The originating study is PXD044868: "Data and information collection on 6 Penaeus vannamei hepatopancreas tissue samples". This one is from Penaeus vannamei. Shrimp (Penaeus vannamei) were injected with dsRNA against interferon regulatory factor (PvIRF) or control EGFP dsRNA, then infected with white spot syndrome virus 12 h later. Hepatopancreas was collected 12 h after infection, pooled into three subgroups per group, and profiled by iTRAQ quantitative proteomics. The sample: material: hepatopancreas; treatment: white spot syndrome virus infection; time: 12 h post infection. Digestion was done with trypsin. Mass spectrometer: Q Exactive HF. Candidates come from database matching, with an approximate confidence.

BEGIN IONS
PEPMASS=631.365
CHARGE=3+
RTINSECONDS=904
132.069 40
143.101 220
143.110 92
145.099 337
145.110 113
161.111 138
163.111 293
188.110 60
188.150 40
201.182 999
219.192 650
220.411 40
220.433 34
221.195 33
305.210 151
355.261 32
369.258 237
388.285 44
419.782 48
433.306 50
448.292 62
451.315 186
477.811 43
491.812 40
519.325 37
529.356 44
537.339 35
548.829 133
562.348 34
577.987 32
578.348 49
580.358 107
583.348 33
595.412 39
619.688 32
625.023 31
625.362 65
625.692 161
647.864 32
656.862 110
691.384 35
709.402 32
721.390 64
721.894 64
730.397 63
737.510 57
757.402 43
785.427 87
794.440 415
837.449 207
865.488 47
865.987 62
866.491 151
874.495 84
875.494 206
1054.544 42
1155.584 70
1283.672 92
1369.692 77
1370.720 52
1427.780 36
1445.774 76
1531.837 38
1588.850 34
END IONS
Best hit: [iTRAQ8plex]-K[iTRAQ8plex]TGSNSEEK[iTRAQ8plex]
ID confidence: very strong
Modifications: an iTRAQ 8-plex tag on the N-terminus, an iTRAQ 8-plex tag on K1 and an iTRAQ 8-plex tag on K9
Cleavages seen: 8 of 8
Protein match: Transaldolase (C7M84_011274, A0A3R7M947)
Protein positions: 71-79
Measured neutral mass: 1891.073 Da
Ions assigned:
y1	451.315
y2	580.358
y3	709.402
y8	1155.584
b1	737.510
b1(2+)	369.258
b2(2+)	419.782
b3(2+)	448.292
b4(2+)	491.812
b5(2+)	548.829
b7(2+)	656.862
b8(2+)	721.390
y1-18	433.306
y2-18	562.348
y3-18	691.384
b6-18(2+)	583.348
b7-18(2+)	647.864
parent-18(3+)	625.362
parent-17(3+)	625.692
intact tag	305.210
b8(2+) M+1	721.894